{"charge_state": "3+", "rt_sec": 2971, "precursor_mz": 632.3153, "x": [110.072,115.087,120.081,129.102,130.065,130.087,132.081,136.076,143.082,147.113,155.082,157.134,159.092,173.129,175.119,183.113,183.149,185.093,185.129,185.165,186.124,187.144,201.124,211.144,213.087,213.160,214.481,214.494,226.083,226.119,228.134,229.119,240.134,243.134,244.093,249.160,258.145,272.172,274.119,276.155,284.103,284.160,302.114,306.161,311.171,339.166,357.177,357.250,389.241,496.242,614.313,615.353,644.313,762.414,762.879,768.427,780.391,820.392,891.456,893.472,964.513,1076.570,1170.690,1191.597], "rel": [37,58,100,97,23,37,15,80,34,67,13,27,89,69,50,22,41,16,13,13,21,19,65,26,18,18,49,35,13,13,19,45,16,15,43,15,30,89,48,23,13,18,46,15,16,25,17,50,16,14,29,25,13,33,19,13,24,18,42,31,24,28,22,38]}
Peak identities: y1+ +K = 147.113; y3+ +PI = 357.250; y6+ +SGN = 615.353; y7+ +F = 762.414; y8+ +E = 891.456; y10+ +GK = 1076.570; y11+ +D = 1191.597; y13++ +WF = 762.879; y14++ +D = 820.392; b2+ +AA = 143.082; y1-H2O+ = 129.102; y1-NH3+ = 130.087; a2+ = 115.087; immonium F = 120.081; immonium W = 159.092
Ranking:
  AAIDWFDGKEFSGNPIK (99%)
Modifications: none
Formula: C88H127N21O26
Precursor error: -1.1 ppm
Bonds covered: 10 of 16
From protein: RNA-binding protein FUS (FUS, P35637)
Location: 349-365
Taxon: Homo sapiens
Observed mass: 1893.924 Da
Order taken from the database: W5-F6, G8-K9, S12-N14, P15-I16

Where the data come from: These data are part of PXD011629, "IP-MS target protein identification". Sample details: material: SDS-PAGE gel band of immunoprecipitate; treatment: immunoprecipitation with monoclonal antibody; extract: antibody pull-down, in-gel digest. Proteins were subjected to digestion with trypsin. Fragmentation was done with HCD.